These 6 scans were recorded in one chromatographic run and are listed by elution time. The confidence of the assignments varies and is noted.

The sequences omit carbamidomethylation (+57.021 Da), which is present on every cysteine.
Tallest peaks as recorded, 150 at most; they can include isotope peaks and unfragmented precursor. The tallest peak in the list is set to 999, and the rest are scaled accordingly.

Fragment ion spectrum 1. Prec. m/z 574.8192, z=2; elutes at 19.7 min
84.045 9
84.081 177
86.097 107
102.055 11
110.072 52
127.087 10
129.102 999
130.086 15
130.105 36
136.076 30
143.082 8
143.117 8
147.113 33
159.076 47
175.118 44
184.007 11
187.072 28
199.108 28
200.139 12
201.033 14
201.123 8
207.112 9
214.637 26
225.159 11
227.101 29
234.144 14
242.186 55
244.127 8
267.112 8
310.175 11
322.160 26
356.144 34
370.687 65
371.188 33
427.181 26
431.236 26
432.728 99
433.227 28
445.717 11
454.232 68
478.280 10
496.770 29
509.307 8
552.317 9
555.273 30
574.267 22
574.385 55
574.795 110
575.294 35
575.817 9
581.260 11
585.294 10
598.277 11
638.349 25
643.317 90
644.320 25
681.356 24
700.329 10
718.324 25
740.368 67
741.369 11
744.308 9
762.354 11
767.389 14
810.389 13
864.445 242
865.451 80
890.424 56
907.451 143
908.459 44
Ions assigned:
y1 +K: 147.11
y2 +Y: 310.18
y4 +AK(+43.01): 552.32
y5 +E: 681.36
y7 +PE: 907.45
y7^2: 454.23
b2 +IK: 242.19
y1-H2O: 129.10
y1-NH3: 130.09
y7-NH3: 890.42
y7-NH3^2: 445.72
b2-NH3: 225.16
E-H2O immonium: 84.05
K-NH3 immonium: 84.08
L/I immonium: 86.10
E immonium: 102.06
Y immonium: 136.08
y1-H2O+i: 130.11
y7+i: 908.46
Assignment: IKPEEAK(+43.01)YK
Confidence: more likely than not, 80%
Not ruled out: anything else, less likely, 20%

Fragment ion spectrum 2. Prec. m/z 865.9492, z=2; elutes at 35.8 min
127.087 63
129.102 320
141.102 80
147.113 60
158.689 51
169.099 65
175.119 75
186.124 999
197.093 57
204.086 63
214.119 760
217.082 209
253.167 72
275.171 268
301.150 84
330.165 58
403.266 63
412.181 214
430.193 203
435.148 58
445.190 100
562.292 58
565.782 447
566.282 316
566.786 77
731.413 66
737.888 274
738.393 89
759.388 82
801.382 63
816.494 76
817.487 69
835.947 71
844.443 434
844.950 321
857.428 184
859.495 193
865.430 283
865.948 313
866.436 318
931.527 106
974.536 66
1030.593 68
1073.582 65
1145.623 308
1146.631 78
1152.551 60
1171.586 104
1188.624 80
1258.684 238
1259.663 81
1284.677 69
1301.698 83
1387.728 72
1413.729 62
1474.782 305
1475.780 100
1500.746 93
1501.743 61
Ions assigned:
y1 +K: 147.11
y3 +GA: 275.17
y4 +K: 403.27
y8: 859.50
y9 +D: 974.54
y10 +V: 1073.58
y11 +D: 1188.62
y12 +I: 1301.70
y14^2 +SE: 759.39
b2 +NV: 214.12
b3 +S: 301.15
b4 +E: 430.19
y1-H2O: 129.10
y11-NH3: 1171.59
y12-NH3: 1284.68
y13-NH3: 1413.73
y14-NH3: 1500.75
b2-NH3: 197.09
b4-H2O: 412.18
a2: 186.12
prec-NH3^2: 857.43
prec^2: 865.95
int(SE): 217.08
int(SEI): 330.17
int(SEID): 445.19
y14-NH3+i: 1501.74
Assignment: NVSEIDVDK(+43.01)EGVKGAK
Confidence: about even, 50%
Not ruled out: NVSEIDVDKEGVK(+43.01)GAK, less likely, 10%; anything else, about even, 40%
The peaks do not settle the modification site.

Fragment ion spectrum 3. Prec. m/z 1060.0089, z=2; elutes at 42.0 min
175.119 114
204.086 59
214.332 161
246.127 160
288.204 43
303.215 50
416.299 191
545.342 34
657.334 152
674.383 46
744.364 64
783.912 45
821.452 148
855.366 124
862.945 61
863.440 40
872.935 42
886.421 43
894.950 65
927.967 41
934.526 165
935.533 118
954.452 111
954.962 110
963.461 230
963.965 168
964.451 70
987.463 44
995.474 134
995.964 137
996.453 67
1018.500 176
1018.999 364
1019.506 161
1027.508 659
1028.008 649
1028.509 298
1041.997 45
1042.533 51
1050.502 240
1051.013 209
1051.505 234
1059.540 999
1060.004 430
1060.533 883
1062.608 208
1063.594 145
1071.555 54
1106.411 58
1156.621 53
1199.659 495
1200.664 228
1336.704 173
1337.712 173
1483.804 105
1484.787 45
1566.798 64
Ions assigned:
y2 +RK: 303.22
y3 +L: 416.30
y4 +E: 545.34
y5 +E: 674.38
y6 +F: 821.45
y7 +L: 934.53
y8 +Q: 1062.61
y9 +H: 1199.66
y10 +H: 1336.70
y11 +F: 1483.80
y14^2 +SAM(+15.99): 894.95
y14-CH4SO^2: 862.95
y14-NH3^2: 886.42
b8-CH4SO: 855.37
prec-CH4SO^2: 1027.51
prec-H2O^2: 1050.50
y14-CH4SO^2+i: 863.44
y7+i: 935.53
prec-CH4SO^2+i: 1028.01
prec-CH4SO^2+2i: 1028.51
prec-H2O^2+i: 1051.01
y9+i: 1200.66
y10+i: 1337.71
Assignment: EAESAM(+15.99)FHHQLFEELRK as its M+1 isotope
Confidence: almost certain, 99%
Theoretical neutral mass: 2117.0000 Da

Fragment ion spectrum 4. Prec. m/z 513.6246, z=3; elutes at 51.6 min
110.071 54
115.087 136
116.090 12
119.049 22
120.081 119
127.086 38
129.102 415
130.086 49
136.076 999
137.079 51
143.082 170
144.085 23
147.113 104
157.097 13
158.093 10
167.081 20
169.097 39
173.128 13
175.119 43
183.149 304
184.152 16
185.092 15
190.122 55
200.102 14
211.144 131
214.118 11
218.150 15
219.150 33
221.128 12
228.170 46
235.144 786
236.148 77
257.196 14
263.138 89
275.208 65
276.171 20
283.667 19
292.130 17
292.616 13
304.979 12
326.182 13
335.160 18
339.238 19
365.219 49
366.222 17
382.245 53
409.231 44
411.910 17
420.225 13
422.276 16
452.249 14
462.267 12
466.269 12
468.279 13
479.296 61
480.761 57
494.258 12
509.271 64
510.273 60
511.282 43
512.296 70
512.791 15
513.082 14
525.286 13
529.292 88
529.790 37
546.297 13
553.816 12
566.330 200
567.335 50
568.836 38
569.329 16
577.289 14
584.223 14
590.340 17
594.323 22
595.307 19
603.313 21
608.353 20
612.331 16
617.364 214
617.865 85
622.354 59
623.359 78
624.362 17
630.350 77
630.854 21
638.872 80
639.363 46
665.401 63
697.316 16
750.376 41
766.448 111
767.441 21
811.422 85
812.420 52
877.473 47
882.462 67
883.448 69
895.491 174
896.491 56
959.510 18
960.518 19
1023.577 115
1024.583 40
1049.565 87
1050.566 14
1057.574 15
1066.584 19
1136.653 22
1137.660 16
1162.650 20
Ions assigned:
y1 +K: 147.11
y2 +K: 275.21
y3 +F: 422.28
y4 +G: 479.30
y5 +S: 566.33
y5^2: 283.67
y6 +V: 665.40
y7 +T: 766.45
y8 +E: 895.49
y9 +K(+43.01): 1066.58
y10^2 +L: 590.34
y11^2 +P: 638.87
b2 +YV: 263.14
y1-H2O: 129.10
y1-NH3: 130.09
y2-H2O: 257.20
y4-NH3: 462.27
y8-H2O: 877.47
y9-NH3: 1049.57
y9-NH3^2: 525.29
y10-NH3: 1162.65
y11-NH3^2: 630.35
a2: 235.14
int(PL-CO): 183.15
int(PL): 211.14
int(FK): 276.17
int(SGF): 292.13
int(PLK(+43.01)): 382.25
int(SGFK): 420.23
int(PLK(+43.01)ET): 612.33
F immonium: 120.08
Y immonium: 136.08
Y immonium+i: 137.08
int(PL-CO)+i: 184.15
a2+i: 236.15
y5+i: 567.34
y11-NH3^2+i: 630.85
y8+i: 896.49
y9-NH3+i: 1050.57
Assignment: YVPLK(+43.01)ETVSGFKK
Confidence: more likely than not, 80%
Not ruled out: (+43.01)-YVPLKETVSGFKK, less likely, 10%
The peaks do not settle the modification site.

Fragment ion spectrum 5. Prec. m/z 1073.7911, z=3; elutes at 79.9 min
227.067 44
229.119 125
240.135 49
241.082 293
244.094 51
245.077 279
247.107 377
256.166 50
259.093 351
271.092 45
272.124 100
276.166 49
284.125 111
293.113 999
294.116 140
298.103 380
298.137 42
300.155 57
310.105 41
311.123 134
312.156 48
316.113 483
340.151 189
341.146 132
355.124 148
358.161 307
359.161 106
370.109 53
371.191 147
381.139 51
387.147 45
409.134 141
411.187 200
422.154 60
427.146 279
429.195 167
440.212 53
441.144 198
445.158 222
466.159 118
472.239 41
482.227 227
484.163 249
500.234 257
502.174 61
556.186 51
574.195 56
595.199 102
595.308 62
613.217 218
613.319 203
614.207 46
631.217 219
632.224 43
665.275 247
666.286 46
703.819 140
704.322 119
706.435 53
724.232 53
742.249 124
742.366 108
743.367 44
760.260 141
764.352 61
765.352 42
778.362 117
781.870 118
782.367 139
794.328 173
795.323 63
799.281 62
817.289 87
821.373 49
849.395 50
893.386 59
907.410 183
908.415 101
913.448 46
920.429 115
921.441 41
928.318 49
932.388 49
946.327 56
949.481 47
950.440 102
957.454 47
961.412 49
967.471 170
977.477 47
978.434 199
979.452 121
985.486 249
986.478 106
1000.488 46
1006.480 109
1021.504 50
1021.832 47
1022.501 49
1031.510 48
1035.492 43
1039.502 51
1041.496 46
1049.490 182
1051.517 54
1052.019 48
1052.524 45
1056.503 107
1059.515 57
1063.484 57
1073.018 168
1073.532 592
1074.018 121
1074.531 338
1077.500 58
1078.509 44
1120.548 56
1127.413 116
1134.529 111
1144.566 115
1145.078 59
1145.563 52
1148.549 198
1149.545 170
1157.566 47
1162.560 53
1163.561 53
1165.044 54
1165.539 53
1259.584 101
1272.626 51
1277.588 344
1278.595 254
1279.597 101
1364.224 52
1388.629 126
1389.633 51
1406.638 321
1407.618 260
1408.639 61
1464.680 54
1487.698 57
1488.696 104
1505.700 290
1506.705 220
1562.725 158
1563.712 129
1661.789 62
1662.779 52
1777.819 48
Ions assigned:
y2 +EY: 311.12
b2 +ED: 245.08
b3 +L: 358.16
b4 +A: 429.20
b5 +A: 500.23
b6 +L: 613.32
b7 +E: 742.37
b9 +KD: 985.49
b10 +Y: 1148.55
b11 +E: 1277.59
b12 +E: 1406.64
b12^2: 703.82
b13 +V: 1505.70
b14 +G: 1562.73
b14^2: 781.87
b15 +V: 1661.79
y2-H2O: 293.11
y3-H2O: 422.15
b2-H2O: 227.07
b3-H2O: 340.15
b4-H2O: 411.19
b5-H2O: 482.23
b6-H2O: 595.31
b9-H2O: 967.47
b11-H2O: 1259.58
b12-H2O: 1388.63
b13-H2O: 1487.70
a5: 472.24
a10: 1120.55
int(GEG): 244.09
int(LAA): 256.17
int(GVD): 272.12
int(EGE-H2O): 298.10
int(DLA): 300.16
int(EGE): 316.11
int(DLAA): 371.19
int(EGEE): 445.16
y2-H2O+i: 294.12
b3+i: 359.16
b12^2+i: 704.32
b7+i: 743.37
b14^2+i: 782.37
b10+i: 1149.55
b11+i: 1278.60
b11+2i: 1279.60
b12-H2O+i: 1389.63
b13-H2O+i: 1488.70
b13+i: 1506.71
b15+i: 1662.78
Assignment: EDLAALEKDYEEVGVDSVEGEGEEEGEEY as its M+1 isotope
Confidence: highly likely, 90%
Theoretical neutral mass: 3217.3470 Da

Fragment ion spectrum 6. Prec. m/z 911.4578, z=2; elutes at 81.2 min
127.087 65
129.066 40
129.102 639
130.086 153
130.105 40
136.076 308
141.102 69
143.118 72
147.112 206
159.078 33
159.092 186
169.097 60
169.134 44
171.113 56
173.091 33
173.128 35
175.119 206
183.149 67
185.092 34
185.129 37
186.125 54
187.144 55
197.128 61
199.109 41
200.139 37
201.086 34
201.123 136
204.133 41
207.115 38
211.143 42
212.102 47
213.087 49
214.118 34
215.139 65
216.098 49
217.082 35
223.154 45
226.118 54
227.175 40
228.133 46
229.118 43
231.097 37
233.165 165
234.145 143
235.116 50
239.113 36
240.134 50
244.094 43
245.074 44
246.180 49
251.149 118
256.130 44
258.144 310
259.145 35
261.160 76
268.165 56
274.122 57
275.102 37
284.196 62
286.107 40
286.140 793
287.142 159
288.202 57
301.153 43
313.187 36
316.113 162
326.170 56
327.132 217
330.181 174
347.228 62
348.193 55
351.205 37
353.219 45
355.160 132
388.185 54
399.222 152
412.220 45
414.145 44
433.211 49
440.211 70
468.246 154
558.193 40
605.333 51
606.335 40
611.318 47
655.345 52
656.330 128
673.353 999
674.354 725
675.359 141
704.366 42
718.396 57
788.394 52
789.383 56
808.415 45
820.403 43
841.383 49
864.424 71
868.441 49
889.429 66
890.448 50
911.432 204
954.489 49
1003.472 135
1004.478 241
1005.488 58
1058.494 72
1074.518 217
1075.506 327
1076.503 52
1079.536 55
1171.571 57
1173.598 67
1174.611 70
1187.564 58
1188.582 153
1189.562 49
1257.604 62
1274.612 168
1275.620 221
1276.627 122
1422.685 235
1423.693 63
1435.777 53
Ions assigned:
y1 +K: 147.11
y2 +S: 234.15
y3 +L: 347.23
y6 +PND: 673.35
y7 +D: 788.39
y8 +T: 889.43
y10 +AN(+0.98): 1075.51
y11 +L: 1188.58
y12 +S: 1275.62
y13 +F: 1422.69
b3 +DGI: 286.14
b4 +L: 399.22
y1-H2O: 129.10
y1-NH3: 130.09
y6-H2O: 655.35
y6-NH3: 656.33
y11-NH3: 1171.57
y12-H2O: 1257.60
a3: 258.14
int(GIL): 284.20
int(DPN): 327.13
int(LFS-H2O): 330.18
int(LFS): 348.19
y1-H2O+i: 130.11
a3+i: 259.15
b3+i: 287.14
y6+i: 674.35
y6+2i: 675.36
y10+i: 1076.50
y12+i: 1276.63
y13+i: 1423.69
Assignment: DGILFSLAN(+0.98)TDPNDLSK as its M+1 isotope
Confidence: about even, 50%
Not ruled out: DGILFSLANTDPNDLSK as its M+2 isotope, about even, 40%
Deamidation and a 13C precursor both add about 1 Da.

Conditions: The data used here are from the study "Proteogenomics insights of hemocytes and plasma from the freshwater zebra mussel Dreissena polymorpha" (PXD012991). Biological source: Dreissena polymorpha. Protease used: trypsin. The data come from Q Exactive.